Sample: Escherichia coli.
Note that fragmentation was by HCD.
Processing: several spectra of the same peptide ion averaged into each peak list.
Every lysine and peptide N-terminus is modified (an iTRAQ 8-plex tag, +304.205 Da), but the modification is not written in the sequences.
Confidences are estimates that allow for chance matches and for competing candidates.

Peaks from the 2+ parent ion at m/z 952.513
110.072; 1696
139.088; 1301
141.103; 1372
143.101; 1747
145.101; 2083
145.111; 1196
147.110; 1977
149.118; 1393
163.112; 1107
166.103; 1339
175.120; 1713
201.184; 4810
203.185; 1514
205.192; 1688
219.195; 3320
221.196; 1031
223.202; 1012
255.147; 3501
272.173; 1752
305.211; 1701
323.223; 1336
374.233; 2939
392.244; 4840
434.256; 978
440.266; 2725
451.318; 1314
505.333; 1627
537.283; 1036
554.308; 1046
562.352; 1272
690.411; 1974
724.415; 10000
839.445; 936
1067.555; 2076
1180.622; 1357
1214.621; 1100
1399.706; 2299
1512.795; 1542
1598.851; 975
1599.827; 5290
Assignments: 724.415 = y7 | 392.244 = b1 | 255.147 = y2-NH3 | 440.266 = y4 | 1399.706 = y13 | 1067.555 = y10 | 690.411 = b4 | 272.173 = y2 | 175.120 = y1 | 305.211 = whole tag | 505.333 = b2 | 1512.795 = y14 | 1180.622 = b8 | 562.352 = b3 | 1214.621 = y11 | 554.308 = y5 | 537.283 = y5-NH3 | 839.445 = y8
Candidate peptides:
* SLGQFN[Deamidated]LDGINPAPR | firm, 99%
Chemical formula: C77[13C]7H134N23[15N]O26
Bonds covered: 11 of 14
From protein: Chaperone protein DnaK (dnaK, P0A6Y8)